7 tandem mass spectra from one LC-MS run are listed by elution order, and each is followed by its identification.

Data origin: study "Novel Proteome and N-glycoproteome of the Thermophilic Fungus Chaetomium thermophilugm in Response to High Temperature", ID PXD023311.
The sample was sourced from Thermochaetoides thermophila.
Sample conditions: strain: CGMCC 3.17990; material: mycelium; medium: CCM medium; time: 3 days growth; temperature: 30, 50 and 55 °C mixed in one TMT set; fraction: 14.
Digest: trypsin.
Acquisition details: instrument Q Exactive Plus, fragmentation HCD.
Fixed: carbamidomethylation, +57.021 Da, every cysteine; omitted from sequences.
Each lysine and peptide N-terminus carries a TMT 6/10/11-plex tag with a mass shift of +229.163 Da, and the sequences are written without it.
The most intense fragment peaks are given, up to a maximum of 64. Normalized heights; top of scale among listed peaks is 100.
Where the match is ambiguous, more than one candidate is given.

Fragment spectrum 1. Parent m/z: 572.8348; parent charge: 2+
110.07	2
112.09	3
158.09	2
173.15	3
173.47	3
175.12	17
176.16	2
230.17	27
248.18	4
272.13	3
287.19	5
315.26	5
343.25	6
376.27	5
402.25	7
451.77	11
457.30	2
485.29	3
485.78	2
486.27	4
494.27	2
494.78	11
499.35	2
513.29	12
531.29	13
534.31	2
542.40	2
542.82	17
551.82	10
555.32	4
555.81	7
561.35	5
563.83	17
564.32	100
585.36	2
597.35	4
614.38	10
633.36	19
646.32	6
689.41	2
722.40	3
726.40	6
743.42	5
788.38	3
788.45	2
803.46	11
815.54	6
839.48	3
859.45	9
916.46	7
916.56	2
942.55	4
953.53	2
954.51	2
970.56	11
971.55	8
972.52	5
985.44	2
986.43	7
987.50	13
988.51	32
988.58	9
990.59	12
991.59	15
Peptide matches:
* IRDEINR: 99%
Bond coverage: 5 of 6
Peak labels: 175.12 = y_1 | 402.25 = y_3 | 531.29 = y_4 | 646.32 = y_5 | 343.25 = b_1 | 499.35 = b_2 | 614.38 = b_3 | 743.42 = b_4 | 970.56 = b_6 | 485.78 = b_6^2 | 158.09 = y_1-NH3 | 272.13 = y_2-NH3 | 597.35 = b_3-NH3 | 726.40 = b_4-NH3 | 839.48 = b_5-NH3 | 953.53 = b_6-NH3 | 315.26 = a_1 | 942.55 = a_6 | 563.83 = parent-H2O^2 | 564.32 = parent-NH3^2 | 112.09 = immonium R-NH3 | 230.17 = whole tag

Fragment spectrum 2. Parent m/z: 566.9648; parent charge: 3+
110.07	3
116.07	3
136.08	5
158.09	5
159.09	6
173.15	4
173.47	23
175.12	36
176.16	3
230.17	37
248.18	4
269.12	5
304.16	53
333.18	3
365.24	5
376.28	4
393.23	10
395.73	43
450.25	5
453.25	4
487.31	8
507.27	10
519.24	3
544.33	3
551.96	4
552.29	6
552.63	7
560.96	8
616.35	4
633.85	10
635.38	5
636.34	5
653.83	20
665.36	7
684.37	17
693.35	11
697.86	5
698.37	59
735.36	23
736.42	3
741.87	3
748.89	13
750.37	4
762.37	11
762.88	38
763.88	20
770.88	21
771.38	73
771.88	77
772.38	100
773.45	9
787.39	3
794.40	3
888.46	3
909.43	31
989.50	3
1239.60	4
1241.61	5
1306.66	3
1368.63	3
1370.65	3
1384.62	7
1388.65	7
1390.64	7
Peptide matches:
* YGGWTDKEER: 99%
Bond coverage: 9 of 9
Peak labels: 175.12 = y_1 | 304.16 = y_2 | 395.73 = y_4^2 | 453.25 = y_5^2 | 1306.66 = y_9 | 653.83 = y_9^2 | 393.23 = b_1 | 450.25 = b_2 | 507.27 = b_3 | 693.35 = b_4 | 794.40 = b_5 | 909.43 = b_6 | 633.85 = b_7^2 | 698.37 = b_8^2 | 762.88 = b_9^2 | 158.09 = y_1-NH3 | 888.46 = y_5-NH3 | 989.50 = y_6-NH3 | 365.24 = a_1 | 665.36 = a_4 | 560.96 = parent-H2O^3 | 487.31 = KE internal | 616.35 = KEE internal | 136.08 = immonium Y | 159.09 = immonium W | 230.17 = whole tag

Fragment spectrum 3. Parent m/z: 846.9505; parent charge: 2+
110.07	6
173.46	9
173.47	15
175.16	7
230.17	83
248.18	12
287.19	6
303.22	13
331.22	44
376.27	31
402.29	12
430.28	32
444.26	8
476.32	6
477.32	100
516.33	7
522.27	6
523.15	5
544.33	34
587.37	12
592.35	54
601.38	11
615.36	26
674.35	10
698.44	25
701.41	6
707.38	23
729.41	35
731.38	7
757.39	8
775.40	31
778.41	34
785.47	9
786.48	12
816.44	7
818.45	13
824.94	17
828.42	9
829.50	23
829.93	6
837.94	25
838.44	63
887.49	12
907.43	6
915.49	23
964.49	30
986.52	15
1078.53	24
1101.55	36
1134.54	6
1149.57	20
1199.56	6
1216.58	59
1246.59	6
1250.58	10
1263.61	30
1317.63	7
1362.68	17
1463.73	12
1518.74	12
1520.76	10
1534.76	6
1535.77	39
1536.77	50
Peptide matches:
* TVNANWADDTK: 99%
Bond coverage: 10 of 10
Peak labels: 376.27 = y_1 | 477.32 = y_2 | 592.35 = y_3 | 707.38 = y_4 | 778.41 = y_5 | 964.49 = y_6 | 1078.53 = y_7 | 1149.57 = y_8 | 1263.61 = y_9 | 1362.68 = y_10 | 331.22 = b_1 | 430.28 = b_2 | 544.33 = b_3 | 615.36 = b_4 | 729.41 = b_5 | 915.49 = b_6 | 986.52 = b_7 | 1101.55 = b_8 | 1216.58 = b_9 | 1317.63 = b_10 | 1246.59 = y_9-NH3 | 1199.56 = b_9-NH3 | 303.22 = a_1 | 402.29 = a_2 | 516.33 = a_3 | 587.37 = a_4 | 701.41 = a_5 | 887.49 = a_6 | 837.94 = parent-H2O^2 | 838.44 = parent-NH3^2 | 230.17 = whole tag

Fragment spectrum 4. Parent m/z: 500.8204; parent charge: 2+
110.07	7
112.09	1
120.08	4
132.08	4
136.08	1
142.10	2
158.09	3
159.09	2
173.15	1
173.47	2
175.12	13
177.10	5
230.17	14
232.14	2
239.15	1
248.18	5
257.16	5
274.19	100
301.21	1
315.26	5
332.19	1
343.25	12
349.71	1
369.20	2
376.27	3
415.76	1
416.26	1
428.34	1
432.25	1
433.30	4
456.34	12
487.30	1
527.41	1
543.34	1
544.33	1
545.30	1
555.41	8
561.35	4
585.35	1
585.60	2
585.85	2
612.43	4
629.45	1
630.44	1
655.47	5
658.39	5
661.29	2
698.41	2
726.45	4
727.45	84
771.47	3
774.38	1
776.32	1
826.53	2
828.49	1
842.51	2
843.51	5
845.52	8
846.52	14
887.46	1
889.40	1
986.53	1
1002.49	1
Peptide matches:
* LLVGDVR: 98%
Bond coverage: 6 of 6
Peak labels: 175.12 = y_1 | 274.19 = y_2 | 545.30 = y_5 | 658.39 = y_6 | 343.25 = b_1 | 456.34 = b_2 | 555.41 = b_3 | 612.43 = b_4 | 727.45 = b_5 | 826.53 = b_6 | 158.09 = y_1-NH3 | 257.16 = y_2-NH3 | 315.26 = a_1 | 428.34 = a_2 | 527.41 = a_3 | 112.09 = immonium R-NH3 | 230.17 = whole tag

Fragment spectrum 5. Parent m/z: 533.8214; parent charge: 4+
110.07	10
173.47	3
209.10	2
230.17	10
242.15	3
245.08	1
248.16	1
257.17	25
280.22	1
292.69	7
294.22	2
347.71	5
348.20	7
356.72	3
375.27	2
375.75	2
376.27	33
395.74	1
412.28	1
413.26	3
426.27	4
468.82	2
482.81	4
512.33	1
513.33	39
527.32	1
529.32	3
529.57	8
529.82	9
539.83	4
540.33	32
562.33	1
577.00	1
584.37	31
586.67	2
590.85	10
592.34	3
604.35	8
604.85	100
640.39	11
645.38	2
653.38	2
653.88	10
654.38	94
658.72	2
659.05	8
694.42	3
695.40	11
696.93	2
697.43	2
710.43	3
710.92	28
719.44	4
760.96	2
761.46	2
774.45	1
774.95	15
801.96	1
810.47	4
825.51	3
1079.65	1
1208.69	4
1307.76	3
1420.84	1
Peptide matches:
* KYTIDEVIQAHK: 99%
Bond coverage: 11 of 11
Peak labels: 376.27 = y_1 | 513.33 = y_2 | 257.17 = y_2^2 | 584.37 = y_3 | 292.69 = y_3^2 | 356.72 = y_4^2 | 825.51 = y_5 | 413.26 = y_5^2 | 527.32 = y_7^2 | 294.22 = b_1^2 | 375.75 = b_2^2 | 426.27 = b_3^2 | 482.81 = b_4^2 | 1079.65 = b_5 | 540.33 = b_5^2 | 1208.69 = b_6 | 604.85 = b_6^2 | 1307.76 = b_7 | 654.38 = b_7^2 | 1420.84 = b_8 | 710.92 = b_8^2 | 774.95 = b_9^2 | 810.47 = b_10^2 | 694.42 = y_4-H2O | 695.40 = y_4-NH3 | 348.20 = y_4-NH3^2 | 645.38 = b_7-H2O^2 | 801.96 = b_10-NH3^2 | 529.32 = parent-H2O^4 | 529.57 = parent-NH3^4 | 209.10 = AH internal | 242.15 = IQ internal | 245.08 = DE internal | 110.07 = immonium H | 230.17 = whole tag | 529.82 = parent-NH3^4+i

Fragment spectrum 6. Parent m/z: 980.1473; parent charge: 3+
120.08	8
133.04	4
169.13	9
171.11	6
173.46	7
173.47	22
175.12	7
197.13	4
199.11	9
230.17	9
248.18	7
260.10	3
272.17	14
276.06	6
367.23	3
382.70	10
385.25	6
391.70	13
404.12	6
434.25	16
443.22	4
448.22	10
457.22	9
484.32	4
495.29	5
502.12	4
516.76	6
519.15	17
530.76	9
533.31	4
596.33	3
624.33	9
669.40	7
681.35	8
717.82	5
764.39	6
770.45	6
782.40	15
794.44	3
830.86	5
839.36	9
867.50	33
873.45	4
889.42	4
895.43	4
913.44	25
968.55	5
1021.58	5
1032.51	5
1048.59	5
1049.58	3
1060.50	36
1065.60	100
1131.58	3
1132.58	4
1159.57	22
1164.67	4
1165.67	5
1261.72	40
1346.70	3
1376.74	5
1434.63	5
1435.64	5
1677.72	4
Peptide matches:
* HGAEGTMFVCDQDPVPTPTGQVLPR: 99%
Bond coverage: 21 of 24
Peak labels: 175.12 = y_1 | 272.17 = y_2 | 385.25 = y_3 | 484.32 = y_4 | 669.40 = y_6 | 770.45 = y_7 | 867.50 = y_8 | 434.25 = y_8^2 | 968.55 = y_9 | 1065.60 = y_10 | 533.31 = y_10^2 | 1164.67 = y_11 | 1261.72 = y_12 | 1376.74 = y_13 | 367.23 = b_1 | 495.29 = b_3 | 624.33 = b_4 | 681.35 = b_5 | 782.40 = b_6 | 391.70 = b_6^2 | 913.44 = b_7 | 457.22 = b_7^2 | 1060.50 = b_8 | 530.76 = b_8^2 | 1159.57 = b_9 | 1434.63 = b_11 | 717.82 = b_11^2 | 1677.72 = b_13 | 839.36 = b_13^2 | 764.39 = b_6-H2O | 382.70 = b_6-H2O^2 | 895.43 = b_7-H2O | 448.22 = b_7-H2O^2 | 830.86 = b_13-NH3^2 | 596.33 = a_4 | 1032.51 = a_8 | 1131.58 = a_9 | 169.13 = PV-CO internal | 171.11 = PT-CO internal | 197.13 = PV internal | 199.11 = PT internal | 260.10 = VC internal | 276.06 = CD internal | 404.12 = CDQ internal | 519.15 = CDQD internal | 120.08 = immonium F | 133.04 = immonium C(cam) | 230.17 = whole tag | 1132.58 = a_9+i | 1165.67 = y_11+i | 1435.64 = b_11+i

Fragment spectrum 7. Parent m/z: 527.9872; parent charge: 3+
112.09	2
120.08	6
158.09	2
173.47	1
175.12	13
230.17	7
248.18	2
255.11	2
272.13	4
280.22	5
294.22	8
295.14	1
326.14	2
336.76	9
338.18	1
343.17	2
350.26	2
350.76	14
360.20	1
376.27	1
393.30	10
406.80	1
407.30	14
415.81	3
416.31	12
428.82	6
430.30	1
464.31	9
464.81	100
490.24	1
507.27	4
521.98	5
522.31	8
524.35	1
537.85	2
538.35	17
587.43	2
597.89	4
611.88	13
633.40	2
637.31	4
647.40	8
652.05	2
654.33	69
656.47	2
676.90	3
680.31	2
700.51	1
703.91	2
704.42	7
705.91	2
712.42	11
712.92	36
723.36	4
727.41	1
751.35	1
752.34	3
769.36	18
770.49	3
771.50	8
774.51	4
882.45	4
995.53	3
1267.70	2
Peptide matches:
* KILHLNDDR: 95%
Bond coverage: 4 of 8
Peak labels: 175.12 = y_1 | 769.36 = y_6 | 882.45 = y_7 | 995.53 = y_8 | 587.43 = b_1 | 294.22 = b_1^2 | 700.51 = b_2 | 350.76 = b_2^2 | 407.30 = b_3^2 | 704.42 = b_8^2 | 158.09 = y_1-NH3 | 272.13 = y_2-H2O | 751.35 = y_6-H2O | 752.34 = y_6-NH3 | 521.98 = parent-H2O^3 | 522.31 = parent-NH3^3 | 112.09 = immonium R-NH3 | 230.17 = whole tag